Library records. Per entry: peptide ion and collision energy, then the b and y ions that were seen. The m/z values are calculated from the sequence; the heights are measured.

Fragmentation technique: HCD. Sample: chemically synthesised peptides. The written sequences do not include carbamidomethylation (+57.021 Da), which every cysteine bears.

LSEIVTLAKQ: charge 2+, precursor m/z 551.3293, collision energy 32
147.076	40	y_1
201.123	64	b_2
275.171	73	y_2
330.166	89	b_3
346.208	58	y_3
443.250	27	b_4
459.293	32	y_4
560.340	100	y_5
659.409	93	y_6
772.493	45	y_7
901.535	40	y_8
988.567	62	y_9

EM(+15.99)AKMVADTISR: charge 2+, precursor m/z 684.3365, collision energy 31
175.119	13	y_1
262.151	6	y_2
277.085	15	b_2
348.122	8	b_3
375.235	2	y_3
476.217	3	b_4
476.283	34	y_4
510.779	15	y_9++
546.298	10	y_10++
591.310	16	y_5
607.258	6	b_5
619.815	16	y_11++
662.347	52	y_6
706.326	2	b_6
761.415	68	y_7
892.456	100	y_8
1020.551	23	y_9
1091.588	28	y_10

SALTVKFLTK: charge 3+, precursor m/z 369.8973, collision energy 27
147.113	37	y_1
159.076	58	b_2
248.160	27	y_2
272.160	5	b_3
318.708	7	y_5++
361.245	15	y_3
368.242	17	y_6++
373.208	5	b_4
418.766	88	y_7++
475.308	100	y_8++
508.313	45	y_4
510.826	37	y_9++
636.408	65	y_5
735.476	57	y_6
836.524	55	y_7

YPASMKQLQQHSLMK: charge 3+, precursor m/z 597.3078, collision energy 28
147.113	27	y_1
261.123	20	b_2
332.160	7	b_3
588.298	20	b_10++
615.328	7	y_5
686.365	13	y_11++
729.881	47	y_12++
743.387	13	y_6
756.885	20	b_13++
765.400	100	y_13++
813.926	73	y_14++
822.405	13	b_14++

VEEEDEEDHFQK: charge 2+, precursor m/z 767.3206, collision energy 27
147.113	20	y_1
229.118	100	b_2
275.171	15	y_2
358.161	27	b_3
422.240	23	y_3
487.203	11	b_4
524.223	3	y_8++
559.299	28	y_4
588.744	11	y_9++
602.230	12	b_5
653.265	86	y_10++
674.326	20	y_5
694.268	2	b_11++
717.786	67	y_11++
731.273	5	b_6
803.368	21	y_6
860.316	4	b_7
932.411	29	y_7
975.343	8	b_8
1047.438	56	y_8
1112.401	11	b_9
1176.480	43	y_9
1259.470	13	b_10
1305.523	71	y_10
1387.528	16	b_11
1434.566	9	y_11

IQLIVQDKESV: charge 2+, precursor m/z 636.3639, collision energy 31
118.086	4	y_1
205.118	9	y_2
242.150	100	b_2
334.161	1	y_3
355.234	55	b_3
462.256	9	y_4
468.318	8	b_4
534.308	1	b_9++
567.386	2	b_5
577.283	14	y_5
577.824	1	b_10++
579.822	3	y_10++
705.341	18	y_6
804.410	35	y_7
917.494	22	y_8
1030.578	38	y_9
1067.609	3	b_9
1154.642	1	b_10
1158.636	2	y_10